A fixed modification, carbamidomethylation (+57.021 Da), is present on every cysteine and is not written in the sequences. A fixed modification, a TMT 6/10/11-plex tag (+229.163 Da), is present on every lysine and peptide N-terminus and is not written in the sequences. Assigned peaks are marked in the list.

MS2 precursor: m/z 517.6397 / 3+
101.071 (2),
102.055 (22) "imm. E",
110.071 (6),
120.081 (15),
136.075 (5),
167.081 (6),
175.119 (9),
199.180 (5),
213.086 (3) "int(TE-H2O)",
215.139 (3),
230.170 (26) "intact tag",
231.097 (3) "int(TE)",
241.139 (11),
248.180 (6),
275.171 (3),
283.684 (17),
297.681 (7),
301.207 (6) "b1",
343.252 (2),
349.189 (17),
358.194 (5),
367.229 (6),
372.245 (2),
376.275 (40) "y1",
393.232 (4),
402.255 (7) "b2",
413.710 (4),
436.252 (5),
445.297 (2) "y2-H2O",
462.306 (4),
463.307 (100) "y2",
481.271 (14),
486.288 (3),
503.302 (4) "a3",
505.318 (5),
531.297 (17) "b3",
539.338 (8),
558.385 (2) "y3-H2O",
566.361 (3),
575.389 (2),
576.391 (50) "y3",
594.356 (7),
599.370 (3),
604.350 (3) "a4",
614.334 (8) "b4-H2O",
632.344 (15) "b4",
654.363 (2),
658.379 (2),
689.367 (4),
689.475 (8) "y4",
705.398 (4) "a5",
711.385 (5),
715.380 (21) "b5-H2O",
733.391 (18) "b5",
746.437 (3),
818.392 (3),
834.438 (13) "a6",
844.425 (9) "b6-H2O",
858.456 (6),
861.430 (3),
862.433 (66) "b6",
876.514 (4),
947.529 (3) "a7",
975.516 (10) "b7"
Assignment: ATETTEIISK
Confidence: very strong, 99%
Mods: only the fixed ones
Calculated mass: 1549.8969 Da
Mass error: +0.2 ppm
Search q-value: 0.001
Neutral mass: 1549.897 Da
Stretches of unproven order: none
Apparently also in the isolation window: HNIVFGDYK, charge 3, m/z 517.63; its peaks: 481.27 b2, 539.34 y2, 594.36 b3, 654.36 y3, 711.39 y4, 858.46 y5

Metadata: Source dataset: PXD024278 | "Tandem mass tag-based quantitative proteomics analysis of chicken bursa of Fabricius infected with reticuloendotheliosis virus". Organism(s): Gallus gallus. Sample details: strain: specific-pathogen-free chicken; material: bursa of Fabricius; fraction: 8. Proteins were digested with trypsin. Instrument used: Q Exactive Plus. Fragmentation used: HCD.